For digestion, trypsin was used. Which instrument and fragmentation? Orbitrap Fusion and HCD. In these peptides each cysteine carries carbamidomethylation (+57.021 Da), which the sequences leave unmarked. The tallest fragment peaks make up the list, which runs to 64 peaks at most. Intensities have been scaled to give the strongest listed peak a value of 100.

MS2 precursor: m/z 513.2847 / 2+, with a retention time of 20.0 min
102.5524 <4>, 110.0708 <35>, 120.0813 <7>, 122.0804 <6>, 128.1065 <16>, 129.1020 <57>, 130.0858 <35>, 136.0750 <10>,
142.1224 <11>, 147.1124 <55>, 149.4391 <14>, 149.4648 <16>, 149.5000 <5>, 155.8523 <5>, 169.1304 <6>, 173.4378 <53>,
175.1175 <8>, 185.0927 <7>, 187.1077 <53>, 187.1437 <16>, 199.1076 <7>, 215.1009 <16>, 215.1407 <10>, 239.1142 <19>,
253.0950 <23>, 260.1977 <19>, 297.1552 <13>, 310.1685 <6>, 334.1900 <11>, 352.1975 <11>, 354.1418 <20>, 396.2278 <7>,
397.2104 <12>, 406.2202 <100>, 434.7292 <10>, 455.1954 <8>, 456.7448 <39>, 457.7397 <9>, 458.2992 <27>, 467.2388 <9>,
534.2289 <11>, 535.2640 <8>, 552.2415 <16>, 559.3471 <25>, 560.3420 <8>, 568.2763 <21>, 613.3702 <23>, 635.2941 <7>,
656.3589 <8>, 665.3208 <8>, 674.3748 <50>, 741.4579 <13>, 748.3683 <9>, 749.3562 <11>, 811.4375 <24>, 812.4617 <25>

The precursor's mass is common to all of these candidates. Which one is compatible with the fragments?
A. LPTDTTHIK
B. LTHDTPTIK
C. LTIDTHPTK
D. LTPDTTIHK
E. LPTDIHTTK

B = LTHDTPTIK. Counting the matched b and y ions gives 3 for A, 12 for B, 5 for C, 5 for D and 2 for E.

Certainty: high
Assignments: 406.2202 y7(2+); 129.1020 y1-H2O; 147.1124 y1; 674.3748 y6; 456.7448 y8(2+); 130.0858 y1-NH3; 110.0708 imm H; 458.2992 y4; 559.3471 y5; 811.4375 y7; 253.0950 int. HD; 568.2763 b5; 354.1418 int. THD; 239.1142 int. TH; 260.1977 y2; 187.1437 a2; 397.2104 y7-H2O(2+); 352.1975 b3; 334.1900 b3-H2O; 215.1407 b2; 748.3683 b7-H2O; 665.3208 b6; 656.3589 y6-H2O; 199.1076 int. TP